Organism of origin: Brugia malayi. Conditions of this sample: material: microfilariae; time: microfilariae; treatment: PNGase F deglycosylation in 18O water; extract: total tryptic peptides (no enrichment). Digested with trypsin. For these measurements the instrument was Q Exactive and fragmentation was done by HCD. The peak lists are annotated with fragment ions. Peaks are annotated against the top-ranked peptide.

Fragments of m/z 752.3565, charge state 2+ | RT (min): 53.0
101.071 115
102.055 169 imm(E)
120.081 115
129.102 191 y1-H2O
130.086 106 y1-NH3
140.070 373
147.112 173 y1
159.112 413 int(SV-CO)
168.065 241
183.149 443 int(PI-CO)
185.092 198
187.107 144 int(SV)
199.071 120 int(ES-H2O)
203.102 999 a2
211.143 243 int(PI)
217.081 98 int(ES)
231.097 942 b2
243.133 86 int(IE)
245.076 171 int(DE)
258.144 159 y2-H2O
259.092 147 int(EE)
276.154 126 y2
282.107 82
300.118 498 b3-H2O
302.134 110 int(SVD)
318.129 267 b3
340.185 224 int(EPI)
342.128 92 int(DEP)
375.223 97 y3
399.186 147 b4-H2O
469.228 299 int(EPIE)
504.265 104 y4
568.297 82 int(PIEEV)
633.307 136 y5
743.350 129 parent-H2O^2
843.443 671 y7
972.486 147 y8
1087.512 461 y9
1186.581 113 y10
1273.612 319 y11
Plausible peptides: {"TESVDEPIEEVEK": "99%"}
Modifications: none
Theoretical neutral mass: 1502.6988 Da
Share of listed intensity explained: 88%
Backbone bonds with an ion: 10 of 12
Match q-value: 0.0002
Protein match: BMA-ENPL-1, isoform b (bma-enpl-1, A0A1P6C609)
Species: Brugia malayi
Order not shown by the fragments: T1-E2, P7-I8